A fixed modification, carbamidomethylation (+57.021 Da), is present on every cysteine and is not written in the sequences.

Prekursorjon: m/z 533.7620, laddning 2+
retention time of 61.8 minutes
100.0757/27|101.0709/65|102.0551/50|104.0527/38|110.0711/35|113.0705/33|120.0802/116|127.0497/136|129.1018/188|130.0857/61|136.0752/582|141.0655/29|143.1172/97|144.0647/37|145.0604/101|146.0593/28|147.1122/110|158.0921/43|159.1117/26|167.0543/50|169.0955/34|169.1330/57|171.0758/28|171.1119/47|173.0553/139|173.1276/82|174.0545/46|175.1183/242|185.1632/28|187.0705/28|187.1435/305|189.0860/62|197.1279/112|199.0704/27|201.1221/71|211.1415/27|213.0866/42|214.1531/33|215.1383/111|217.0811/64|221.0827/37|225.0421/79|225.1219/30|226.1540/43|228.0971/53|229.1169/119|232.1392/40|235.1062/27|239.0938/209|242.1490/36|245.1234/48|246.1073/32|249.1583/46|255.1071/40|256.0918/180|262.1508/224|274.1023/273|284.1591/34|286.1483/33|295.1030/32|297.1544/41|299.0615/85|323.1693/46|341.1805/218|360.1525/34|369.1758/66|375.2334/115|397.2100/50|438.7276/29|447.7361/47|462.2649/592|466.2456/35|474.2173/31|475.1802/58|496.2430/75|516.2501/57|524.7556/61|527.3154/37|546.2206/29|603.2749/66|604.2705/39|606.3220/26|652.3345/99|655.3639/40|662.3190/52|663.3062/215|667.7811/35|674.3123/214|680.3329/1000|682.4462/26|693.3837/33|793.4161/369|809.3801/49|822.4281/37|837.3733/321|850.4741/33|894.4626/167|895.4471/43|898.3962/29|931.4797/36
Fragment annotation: {"175.1183": "y1", "262.1508": "y2", "375.2334": "y3", "462.2649": "y4", "680.3329": "y5", "793.4161": "y6", "397.2100": "y6++", "894.4626": "y7", "447.7361": "y7++", "173.0553": "b2", "274.1023": "b3", "158.0921": "y1-NH3", "245.1234": "y2-NH3", "662.3190": "y5-H2O", "663.3062": "y5-NH3", "438.7276": "y7-H2O++", "496.2430": "y8-H2O++", "256.0918": "b3-H2O", "369.1758": "b4-H2O", "145.0604": "a2", "246.1073": "a3", "524.7556": "parent-H2O++", "173.1276": "internal-SI-CO", "187.1435": "internal-TL-CO", "189.0860": "internal-DT-CO", "197.1279": "internal-TL-H2O", "199.0704": "internal-DT-H2O", "201.1221": "internal-SI", "215.1383": "internal-TL", "217.0811": "internal-DT"}
ID: GDTLW[Dioxidation]SISR - high
Modifications: dioxidation on W5
Molecular formula: C45H71N13O17
Calculated monoisotopic mass: 1065.5091 Da
Matched intensity: 51%
Backbone bonds with an ion: 7 of 8
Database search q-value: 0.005
Order taken from the database: G1-D2

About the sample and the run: The material is from Marchantia polymorpha. Thalli with rhizoids ground, urea/DTT extraction, chloroform-methanol precipitation, trypsin digest; pooled library SCX StageTip fractionation; EASY-nLC 1200 C18 nanoLC, Q Exactive Plus, data-dependent Top15 HCD. Experimental condition: run type: fraction series; material: thallus with rhizoids; pooled conditions: Tak-1, Tak-2, Mpfer-1, Mpmri-1; extract: strong cation exchange fractionation; fraction: SCX fraction 7. Proteins were cut into peptides with trypsin. The mass spectrometer used was Q Exactive Plus, with HCD as the fragmentation method.